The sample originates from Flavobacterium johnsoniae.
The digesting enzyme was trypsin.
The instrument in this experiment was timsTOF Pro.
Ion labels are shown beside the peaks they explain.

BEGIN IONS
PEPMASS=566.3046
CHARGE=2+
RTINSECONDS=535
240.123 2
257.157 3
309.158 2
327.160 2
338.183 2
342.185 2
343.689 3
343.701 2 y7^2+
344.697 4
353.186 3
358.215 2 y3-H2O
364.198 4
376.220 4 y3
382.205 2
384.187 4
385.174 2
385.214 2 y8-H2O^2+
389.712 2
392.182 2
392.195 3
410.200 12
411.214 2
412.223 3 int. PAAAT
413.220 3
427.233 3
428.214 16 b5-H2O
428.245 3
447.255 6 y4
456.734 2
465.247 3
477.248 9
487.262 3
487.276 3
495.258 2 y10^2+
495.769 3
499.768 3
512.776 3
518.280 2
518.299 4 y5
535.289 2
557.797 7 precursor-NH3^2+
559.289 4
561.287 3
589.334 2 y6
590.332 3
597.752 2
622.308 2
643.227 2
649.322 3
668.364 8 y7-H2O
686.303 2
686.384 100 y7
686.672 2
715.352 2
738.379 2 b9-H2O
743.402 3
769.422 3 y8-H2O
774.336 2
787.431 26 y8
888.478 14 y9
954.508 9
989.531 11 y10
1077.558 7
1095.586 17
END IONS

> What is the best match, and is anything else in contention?
- AATTTPAAATQK	0.99

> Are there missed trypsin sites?
The peptide contains none.

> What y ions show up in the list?
y3, y4, y5, y6, y7, y8, y9 and y10.

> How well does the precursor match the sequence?
m/z calculated: 566.3039. Resulting error: +1.3 ppm.